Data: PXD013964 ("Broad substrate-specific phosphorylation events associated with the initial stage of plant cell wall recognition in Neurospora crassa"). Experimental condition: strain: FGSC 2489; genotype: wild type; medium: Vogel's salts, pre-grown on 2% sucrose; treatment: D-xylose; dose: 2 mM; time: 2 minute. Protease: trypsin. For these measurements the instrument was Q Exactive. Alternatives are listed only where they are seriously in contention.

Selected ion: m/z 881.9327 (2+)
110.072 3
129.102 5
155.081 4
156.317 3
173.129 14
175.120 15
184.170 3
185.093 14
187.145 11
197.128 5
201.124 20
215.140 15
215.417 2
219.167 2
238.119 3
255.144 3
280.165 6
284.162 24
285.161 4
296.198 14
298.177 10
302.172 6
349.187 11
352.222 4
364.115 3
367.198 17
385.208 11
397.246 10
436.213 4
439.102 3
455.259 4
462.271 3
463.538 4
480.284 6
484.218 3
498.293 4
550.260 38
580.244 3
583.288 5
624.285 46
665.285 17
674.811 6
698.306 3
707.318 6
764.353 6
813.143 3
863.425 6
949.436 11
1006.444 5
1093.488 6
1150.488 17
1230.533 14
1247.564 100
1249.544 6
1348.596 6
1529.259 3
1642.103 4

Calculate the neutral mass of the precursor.
Applying (m/z − 1.00728) × 2 yields 1761.851 Da.

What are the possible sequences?
LSLTTPGSGGQVDNSSSR, very strong, 98%

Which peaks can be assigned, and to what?
175.12 = y1 | 349.19 = y3 | 436.21 = y4 | 550.26 = y5 | 665.29 = y6 | 764.35 = y7 | 949.44 = y9 | 1006.44 = y10 | 1093.49 = y11 | 1247.56 = y13 | 624.29 = y13^2 | 1348.60 = y14 | 674.81 = y14^2 | 201.12 = b2 | 1230.53 = y13-NH3 | 296.20 = b3-H2O | 397.25 = b4-H2O | 498.29 = b5-H2O | 173.13 = a2 | 155.08 = int PG | 187.15 = int LT-CO | 197.13 = int LT-H2O | 215.14 = int LT | 284.16 = int SLT-H2O | 302.17 = int SLT | 484.22 = int PGSGGQ

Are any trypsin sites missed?
No, none.